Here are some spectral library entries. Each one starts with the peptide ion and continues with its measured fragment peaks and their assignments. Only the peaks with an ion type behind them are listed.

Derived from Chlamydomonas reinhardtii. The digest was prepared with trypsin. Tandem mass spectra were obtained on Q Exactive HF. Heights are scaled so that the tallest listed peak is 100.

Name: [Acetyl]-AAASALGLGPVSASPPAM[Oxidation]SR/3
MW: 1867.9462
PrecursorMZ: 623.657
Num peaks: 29
155.082 15 int(GP)
169.097 10 int(PA)
185.092 64 b2
228.134 11 a3
254.150 9 int(GPV)
256.129 47 b3
325.151 68 b4-18
337.668 30 y6^2+
343.161 18 b4
396.187 74 b5-18
414.198 30 b5
513.277 13 y5-64
527.283 18 b6
577.277 26 y5
584.304 22 b7
610.331 58 y6-64
674.329 100 y6
697.364 37 y7-64
761.362 53 y7
768.401 21 y8-64
832.397 32 y8
855.432 46 y9-64
901.424 9 y9-18
919.432 62 y9
954.495 9 y10-64
1051.547 11 y11-64
1108.575 16 y12-64
1115.549 12 y11
1172.573 14 y12
Confidence: confident, 99%

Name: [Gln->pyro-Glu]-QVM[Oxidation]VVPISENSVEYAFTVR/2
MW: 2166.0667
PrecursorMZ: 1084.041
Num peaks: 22
175.119 2 y1
183.149 2 int(PI-28)
211.144 1 int(PI)
358.142 54 b3
375.234 2 y3
429.216 16 a4
457.211 25 b4
522.303 2 y4
528.283 2 a5
556.279 4 b5
593.342 2 y5
756.404 4 y6
806.405 3 y14^2+
885.445 4 y7
984.517 2 y8
1071.546 3 y9
1185.590 5 y10
1314.625 3 y11
1401.663 15 y12
1593.781 6 y14-18
1611.800 100 y14
1710.868 3 y15
Confidence: confident, 99%

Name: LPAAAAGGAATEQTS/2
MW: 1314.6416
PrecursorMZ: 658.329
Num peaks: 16
183.149 35 a2
189.087 38 y2-18
207.097 83 y2
211.144 29 b2
282.180 47 b3
285.156 30 int(AAAA)
311.170 57 int(PAAA)
317.145 41 y3-18
382.208 53 int(PAAAA)
424.256 33 b5
439.229 23 int(PAAAAG)
495.288 38 b6
618.266 30 y6-18
680.367 81 b9
751.407 56 b10
834.440 100 b11-18
Confidence: confident, 99%

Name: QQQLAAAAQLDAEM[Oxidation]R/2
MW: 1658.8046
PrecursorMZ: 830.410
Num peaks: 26
175.118 16 y1
240.097 13 b2-17
257.124 7 b2
322.154 4 y2
327.201 5 int(LAAA)
368.155 100 b3-17
458.233 6 y4-64
481.238 57 b4-17
522.232 14 y4
552.277 49 b5-17
573.259 7 y11-17^2+
623.316 26 b6-17
637.251 11 y5
686.341 7 y6-64
694.350 10 b7-17
750.341 15 y6
814.399 13 y7-64
878.405 19 y7
885.435 28 y8-64
949.434 36 y8
956.476 30 y9-64
1020.473 40 y9
1027.516 34 y10-64
1091.516 42 y10
1098.550 28 y11-64
1162.552 31 y11
Confidence: confident, 99%

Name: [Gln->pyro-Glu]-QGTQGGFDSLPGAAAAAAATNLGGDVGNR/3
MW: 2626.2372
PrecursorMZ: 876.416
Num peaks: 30
175.119 25 y1
226.117 29 int(PGA)
297.155 28 int(PGAA)
346.183 24 y3
368.191 27 int(PGAAA)
380.154 28 b4-18
398.165 31 b4
439.230 31 int(PGAAAA)
445.251 50 y4
455.187 50 b5
495.182 22 b6-17
512.208 63 b6
617.299 23 y6
631.280 18 a7
659.274 27 b7
674.319 94 y7
774.297 22 b8
787.405 41 y8
827.424 30 y19^2+
843.328 31 b9-18
901.448 55 y9
956.400 21 b10-18
1002.495 91 y10
1055.520 20 y11-18
1073.531 100 y11
1144.569 95 y12
1215.607 65 y13
1286.641 47 y14
1357.676 33 y15
1653.823 35 y19
Confidence: confident, 99%